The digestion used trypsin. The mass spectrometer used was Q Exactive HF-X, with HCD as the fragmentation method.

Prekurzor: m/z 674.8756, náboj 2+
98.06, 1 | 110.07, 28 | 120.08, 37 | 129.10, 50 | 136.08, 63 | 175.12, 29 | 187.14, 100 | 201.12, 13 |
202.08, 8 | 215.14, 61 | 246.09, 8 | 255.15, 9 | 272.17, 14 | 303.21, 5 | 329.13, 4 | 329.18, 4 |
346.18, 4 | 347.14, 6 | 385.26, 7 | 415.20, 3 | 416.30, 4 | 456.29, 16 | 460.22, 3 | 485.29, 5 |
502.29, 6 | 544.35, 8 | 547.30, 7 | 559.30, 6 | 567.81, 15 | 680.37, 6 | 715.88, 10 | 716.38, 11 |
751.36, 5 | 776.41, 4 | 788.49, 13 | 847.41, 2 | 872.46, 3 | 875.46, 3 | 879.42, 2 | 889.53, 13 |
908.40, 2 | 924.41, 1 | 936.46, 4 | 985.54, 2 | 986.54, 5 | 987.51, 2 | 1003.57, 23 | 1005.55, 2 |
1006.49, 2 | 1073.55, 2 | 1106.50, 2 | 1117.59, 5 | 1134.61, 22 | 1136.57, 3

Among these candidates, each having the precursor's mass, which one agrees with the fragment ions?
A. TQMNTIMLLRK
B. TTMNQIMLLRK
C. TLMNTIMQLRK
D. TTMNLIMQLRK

Final answer: C, TLMNTIMQLRK. b and y ions matched: 2 for A, 2 for B, 12 for C and 4 for D.

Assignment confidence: very high
Peak identities:
y2+	303.21
y3+	416.30
y4+	544.35
y6+	788.49
y7+	889.53
y8+	1003.57
y8++	502.29
y9+	1134.61
y9++	567.81
b2+	215.14
b3+	346.18
b4+	460.22
y1-H2O+	129.10
y8-NH3+	986.54
y9-NH3+	1117.59
y9-NH3++	559.30
a2+	187.14
internal MN	246.09
internal MNT-H2O	329.13
internal NTI	329.18
internal MNT	347.14